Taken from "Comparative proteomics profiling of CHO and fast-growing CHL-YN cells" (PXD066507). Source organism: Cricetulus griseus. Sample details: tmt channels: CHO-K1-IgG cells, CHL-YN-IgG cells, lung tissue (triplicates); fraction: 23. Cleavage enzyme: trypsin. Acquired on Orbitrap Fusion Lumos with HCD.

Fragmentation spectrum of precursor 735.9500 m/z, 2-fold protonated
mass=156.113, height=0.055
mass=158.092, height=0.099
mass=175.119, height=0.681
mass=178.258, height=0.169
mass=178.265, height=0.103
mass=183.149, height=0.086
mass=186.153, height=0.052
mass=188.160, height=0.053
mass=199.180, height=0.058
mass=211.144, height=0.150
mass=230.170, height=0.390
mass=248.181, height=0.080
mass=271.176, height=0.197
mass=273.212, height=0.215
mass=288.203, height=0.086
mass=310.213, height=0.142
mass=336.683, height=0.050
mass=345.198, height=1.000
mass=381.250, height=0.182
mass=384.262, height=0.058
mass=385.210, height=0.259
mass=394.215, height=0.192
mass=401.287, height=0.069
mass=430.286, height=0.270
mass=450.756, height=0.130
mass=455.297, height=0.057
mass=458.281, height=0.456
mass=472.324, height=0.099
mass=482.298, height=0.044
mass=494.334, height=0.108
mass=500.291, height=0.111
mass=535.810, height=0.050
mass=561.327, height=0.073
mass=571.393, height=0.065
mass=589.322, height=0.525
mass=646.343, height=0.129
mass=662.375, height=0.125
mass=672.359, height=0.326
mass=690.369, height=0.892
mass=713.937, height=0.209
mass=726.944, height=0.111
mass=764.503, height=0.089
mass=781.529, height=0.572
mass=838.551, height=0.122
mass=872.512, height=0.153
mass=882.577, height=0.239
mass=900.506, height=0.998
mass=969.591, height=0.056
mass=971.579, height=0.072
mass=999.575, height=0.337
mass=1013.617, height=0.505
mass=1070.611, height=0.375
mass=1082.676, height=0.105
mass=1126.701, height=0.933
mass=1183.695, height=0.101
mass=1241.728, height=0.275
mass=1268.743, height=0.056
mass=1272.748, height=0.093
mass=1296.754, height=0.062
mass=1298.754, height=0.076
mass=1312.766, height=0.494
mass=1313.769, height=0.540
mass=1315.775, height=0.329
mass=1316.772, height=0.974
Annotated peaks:
ion	m/z
b1	345.198
b6	900.506
y10	1126.701
b4	690.369
y1	175.119
y7	781.529
b3	589.322
y9	1013.617
b2	458.281
cleaved tag	230.170
b8	1070.611
b7	999.575
b4-18	672.359
a2	430.286
y8	882.577
y2-17	271.176
internal-PLVA	381.250
a6	872.512
internal-PL	211.144
internal-PLV	310.213
a4	662.375
precursor-18^2	726.944
internal-PLVAL	494.334
b9	1183.695
y1-17	158.092
y4	472.324
y7-17	764.503
y2	288.203
internal-PL-28	183.149
a3	561.327
a7	971.579
y3	401.287
y5	571.393
y3-17	384.262
y4-17	455.297
Rank 1: (tmt)-DIMTPLVALLR
ID confidence: 0.99
Modified residues: a TMT 6/10/11-plex tag on the N-terminus; Elemental formula: C64[13C]4H120N15[15N]O17S; Explained intensity: 67%; Bonds covered: 9 of 10; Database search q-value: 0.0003; Measured neutral mass: 1469.885 Da; Order not fixed by the main ion series: P5-L6